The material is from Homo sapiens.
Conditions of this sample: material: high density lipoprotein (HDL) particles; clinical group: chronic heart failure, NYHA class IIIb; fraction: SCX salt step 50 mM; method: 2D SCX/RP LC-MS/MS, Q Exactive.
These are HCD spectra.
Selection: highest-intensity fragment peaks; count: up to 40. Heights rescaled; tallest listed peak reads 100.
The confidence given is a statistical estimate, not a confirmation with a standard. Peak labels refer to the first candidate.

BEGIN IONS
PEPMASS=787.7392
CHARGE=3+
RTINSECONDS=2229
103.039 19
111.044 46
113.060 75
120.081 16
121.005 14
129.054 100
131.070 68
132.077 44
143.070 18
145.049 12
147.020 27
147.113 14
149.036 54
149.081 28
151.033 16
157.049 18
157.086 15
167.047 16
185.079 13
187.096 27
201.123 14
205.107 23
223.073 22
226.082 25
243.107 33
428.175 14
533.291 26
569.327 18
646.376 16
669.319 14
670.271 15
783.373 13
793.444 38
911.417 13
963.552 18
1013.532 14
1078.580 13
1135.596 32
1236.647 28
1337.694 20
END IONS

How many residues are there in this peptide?
22 residues long.

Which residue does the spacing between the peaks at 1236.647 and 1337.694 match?
The step is 101.047; threonine (T) has residue mass 101.048 and matches it.

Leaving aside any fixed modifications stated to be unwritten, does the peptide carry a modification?
Yes: deamidation on N13.

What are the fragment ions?
m/z 147.113: y1
m/z 533.291: y5
m/z 646.376: y6
m/z 793.444: y7
m/z 963.552: y9
m/z 1078.580: y10
m/z 1135.596: y11
m/z 1236.647: y12
m/z 1337.694: y13
m/z 243.107: b2
m/z 670.271: b6
m/z 911.417: b8
m/z 226.082: b2-NH3
m/z 428.175: internal QPDS
m/z 669.319: internal PDSQLQ
m/z 120.081: immonium F

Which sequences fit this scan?
NQPDSQLQLTTGN(+0.98)GLFLSEGLK
Est. probability: 99%

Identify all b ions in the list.
b2, b6 and b8.